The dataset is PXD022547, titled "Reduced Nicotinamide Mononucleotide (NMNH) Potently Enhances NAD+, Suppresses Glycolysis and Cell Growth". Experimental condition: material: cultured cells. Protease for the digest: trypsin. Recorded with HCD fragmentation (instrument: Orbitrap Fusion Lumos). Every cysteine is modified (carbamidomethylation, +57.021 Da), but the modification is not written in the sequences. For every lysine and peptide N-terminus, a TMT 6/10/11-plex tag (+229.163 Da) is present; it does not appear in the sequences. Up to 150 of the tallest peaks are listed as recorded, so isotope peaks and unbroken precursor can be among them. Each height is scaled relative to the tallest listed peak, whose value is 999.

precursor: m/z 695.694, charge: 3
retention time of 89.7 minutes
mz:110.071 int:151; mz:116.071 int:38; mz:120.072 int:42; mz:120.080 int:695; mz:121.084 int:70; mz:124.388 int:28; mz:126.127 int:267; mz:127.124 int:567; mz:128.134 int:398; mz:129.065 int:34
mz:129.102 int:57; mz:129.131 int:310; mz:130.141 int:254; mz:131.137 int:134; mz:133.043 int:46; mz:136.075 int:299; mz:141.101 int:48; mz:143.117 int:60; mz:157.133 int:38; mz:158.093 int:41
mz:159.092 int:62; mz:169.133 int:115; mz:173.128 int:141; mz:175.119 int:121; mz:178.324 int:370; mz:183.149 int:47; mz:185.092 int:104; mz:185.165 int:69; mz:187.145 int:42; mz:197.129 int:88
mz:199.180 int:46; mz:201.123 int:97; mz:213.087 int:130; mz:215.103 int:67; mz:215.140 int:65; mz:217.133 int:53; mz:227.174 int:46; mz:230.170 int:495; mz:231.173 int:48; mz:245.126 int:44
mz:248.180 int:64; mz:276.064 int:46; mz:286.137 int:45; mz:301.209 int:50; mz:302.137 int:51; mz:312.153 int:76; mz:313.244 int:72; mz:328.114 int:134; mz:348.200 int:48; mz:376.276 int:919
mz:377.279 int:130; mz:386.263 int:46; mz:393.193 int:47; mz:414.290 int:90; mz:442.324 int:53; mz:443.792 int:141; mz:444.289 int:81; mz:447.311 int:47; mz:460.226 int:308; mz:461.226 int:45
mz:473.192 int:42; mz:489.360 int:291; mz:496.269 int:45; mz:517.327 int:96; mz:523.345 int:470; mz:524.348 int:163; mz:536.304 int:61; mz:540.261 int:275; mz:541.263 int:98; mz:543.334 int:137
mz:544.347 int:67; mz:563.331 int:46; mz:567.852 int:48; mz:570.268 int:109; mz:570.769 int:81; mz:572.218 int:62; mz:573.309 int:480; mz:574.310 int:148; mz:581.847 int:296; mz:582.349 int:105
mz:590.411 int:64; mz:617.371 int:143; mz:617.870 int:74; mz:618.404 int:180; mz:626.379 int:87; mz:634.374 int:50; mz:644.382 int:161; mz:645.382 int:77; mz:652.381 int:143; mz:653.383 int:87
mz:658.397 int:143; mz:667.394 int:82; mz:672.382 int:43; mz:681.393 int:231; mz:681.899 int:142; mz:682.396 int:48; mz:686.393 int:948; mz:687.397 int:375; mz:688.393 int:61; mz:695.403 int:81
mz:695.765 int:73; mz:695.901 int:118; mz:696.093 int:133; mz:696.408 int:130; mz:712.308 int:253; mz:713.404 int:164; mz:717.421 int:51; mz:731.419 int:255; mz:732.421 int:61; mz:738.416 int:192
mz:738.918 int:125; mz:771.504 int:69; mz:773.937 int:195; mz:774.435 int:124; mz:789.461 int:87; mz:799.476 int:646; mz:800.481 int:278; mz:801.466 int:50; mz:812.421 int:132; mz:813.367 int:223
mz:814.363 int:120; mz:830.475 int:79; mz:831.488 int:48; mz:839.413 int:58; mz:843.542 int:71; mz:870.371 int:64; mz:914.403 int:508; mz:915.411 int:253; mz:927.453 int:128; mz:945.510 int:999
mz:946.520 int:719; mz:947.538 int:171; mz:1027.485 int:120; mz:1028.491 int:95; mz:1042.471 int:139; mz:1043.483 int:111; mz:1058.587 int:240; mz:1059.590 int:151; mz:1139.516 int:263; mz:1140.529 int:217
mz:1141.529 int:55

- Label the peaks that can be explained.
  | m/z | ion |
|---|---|
| 175.119 | y1 |
| 393.193 | y3 |
| 540.261 | y4 |
| 712.308 | y6 |
| 813.367 | y7 |
| 914.403 | y8 |
| 1027.485 | y9 |
| 301.209 | b1 |
| 414.290 | b2 |
| 543.334 | b3 |
| 644.382 | b4 |
| 731.419 | b5 |
| 830.475 | b6 |
| 945.510 | b7 |
| 1058.587 | b8 |
| 158.093 | y1-NH3 |
| 245.126 | y2-NH3 |
| 626.379 | b4-H2O |
| 713.404 | b5-H2O |
| 302.137 | internal-SVD |
| 120.080 | imm. F |
| 230.170 | intact tag |
| 126.127 | reporter ion |
| 127.124 | reporter ion |
| 128.134 | reporter ion |
| 129.131 | reporter ion |
| 130.141 | reporter ion |
| 131.137 | reporter ion |
| 121.084 | imm. F isotope |
| 231.173 | intact tag isotope |
| 541.263 | y4 isotope |
| 645.382 | b4 isotope |
| 732.421 | b5 isotope |
| 915.411 | y8 isotope |
| 946.520 | b7 isotope |
| 1028.491 | y9 isotope |
| 1059.590 | b8 isotope |

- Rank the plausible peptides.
  ALETSVDLITTGDFMSR
Estimated confidence: 99%
Next best: n/a

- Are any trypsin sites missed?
  There are none.

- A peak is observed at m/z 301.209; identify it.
  Assignment for m/z 301.209: b1, i.e. the first residue (A), charge 1+.

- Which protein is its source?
  Transcription initiation factor IIB (GTF2B, Q00403), residues 201 to 217.